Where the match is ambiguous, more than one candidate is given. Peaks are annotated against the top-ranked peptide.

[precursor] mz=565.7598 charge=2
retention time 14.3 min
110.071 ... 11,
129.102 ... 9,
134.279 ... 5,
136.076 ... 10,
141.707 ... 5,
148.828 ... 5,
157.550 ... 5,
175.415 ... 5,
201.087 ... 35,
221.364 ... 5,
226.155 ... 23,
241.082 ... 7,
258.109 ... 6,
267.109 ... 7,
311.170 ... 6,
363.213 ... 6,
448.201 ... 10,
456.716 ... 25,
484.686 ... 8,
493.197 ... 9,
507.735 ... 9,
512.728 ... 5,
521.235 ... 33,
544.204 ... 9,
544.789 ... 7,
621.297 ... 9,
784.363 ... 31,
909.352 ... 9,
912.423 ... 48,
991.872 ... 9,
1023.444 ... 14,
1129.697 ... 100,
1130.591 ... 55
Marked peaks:
mz,ion
226.155,b2 +KP
363.213,b3 +H
621.297,b5 +EE
784.363,b6 +Y
912.423,b7 +Q
456.716,b7(2+)
521.235,b8(2+) +E
201.087,y2-18
493.197,y4-17
448.201,b7-17(2+)
1023.444,b8-18
512.728,b8-17(2+)
258.109,int(QE)
267.109,int(HE)
110.071,immonium H
136.076,immonium Y
Ranking:
  KPHEEYQEA, probability 0.99
PTMs: none | Chemical formula: C49H71N13O18 | Precursor mass error: +0.9 ppm | Intensity explained: 52% | Taxon: Homo sapiens | Measured neutral mass: 1129.505 Da

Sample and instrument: Taxon: Homo sapiens. Sample details: material: primary tumor tissue (colon); clinical group: colorectal adenocarcinoma; extract: HLA class I peptides (W6/32 immunoprecipitation). There was no protease digestion in this experiment. The mass spectrometer was Orbitrap Ascend.